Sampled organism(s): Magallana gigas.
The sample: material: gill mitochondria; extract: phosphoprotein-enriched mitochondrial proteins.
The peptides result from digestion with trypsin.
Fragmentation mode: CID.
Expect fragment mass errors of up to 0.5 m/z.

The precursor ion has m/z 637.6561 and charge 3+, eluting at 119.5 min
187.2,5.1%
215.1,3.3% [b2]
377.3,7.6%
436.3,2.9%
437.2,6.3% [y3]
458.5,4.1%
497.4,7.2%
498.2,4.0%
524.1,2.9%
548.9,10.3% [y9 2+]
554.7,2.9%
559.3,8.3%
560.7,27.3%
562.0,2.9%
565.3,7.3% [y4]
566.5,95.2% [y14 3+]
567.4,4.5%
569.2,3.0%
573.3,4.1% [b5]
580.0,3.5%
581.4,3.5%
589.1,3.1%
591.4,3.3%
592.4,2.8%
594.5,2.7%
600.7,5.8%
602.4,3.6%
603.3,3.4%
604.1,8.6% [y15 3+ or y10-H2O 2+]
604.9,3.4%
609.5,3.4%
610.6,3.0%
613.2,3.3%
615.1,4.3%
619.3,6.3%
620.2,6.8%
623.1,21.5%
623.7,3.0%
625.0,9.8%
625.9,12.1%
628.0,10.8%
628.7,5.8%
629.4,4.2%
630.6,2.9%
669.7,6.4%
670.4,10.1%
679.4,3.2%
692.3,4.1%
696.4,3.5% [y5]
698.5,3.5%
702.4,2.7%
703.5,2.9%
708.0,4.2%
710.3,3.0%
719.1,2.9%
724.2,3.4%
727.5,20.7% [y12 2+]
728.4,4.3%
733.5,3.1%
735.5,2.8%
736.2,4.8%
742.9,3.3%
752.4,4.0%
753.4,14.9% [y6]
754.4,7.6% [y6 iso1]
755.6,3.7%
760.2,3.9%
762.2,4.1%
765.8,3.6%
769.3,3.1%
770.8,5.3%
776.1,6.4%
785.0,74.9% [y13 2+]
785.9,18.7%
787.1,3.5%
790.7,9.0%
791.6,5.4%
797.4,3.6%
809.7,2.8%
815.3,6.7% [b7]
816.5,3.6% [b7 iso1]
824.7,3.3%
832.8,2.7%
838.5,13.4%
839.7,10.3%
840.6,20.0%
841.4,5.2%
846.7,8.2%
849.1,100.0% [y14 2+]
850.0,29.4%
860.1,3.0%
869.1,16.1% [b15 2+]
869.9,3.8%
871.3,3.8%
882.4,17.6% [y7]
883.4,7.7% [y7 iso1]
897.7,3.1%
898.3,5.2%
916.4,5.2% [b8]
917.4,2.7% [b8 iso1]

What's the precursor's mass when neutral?
1909.946 Da, found by subtracting 1.00728 from the m/z and multiplying the difference by 3.

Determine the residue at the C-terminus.
R (arginine).

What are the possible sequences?
TLKDDLETIEGMKFDR
Confidence: 99%
Other possibilities: nothing close

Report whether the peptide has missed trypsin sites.
The enzyme failed to cut after K3 and K13, giving a count of 2.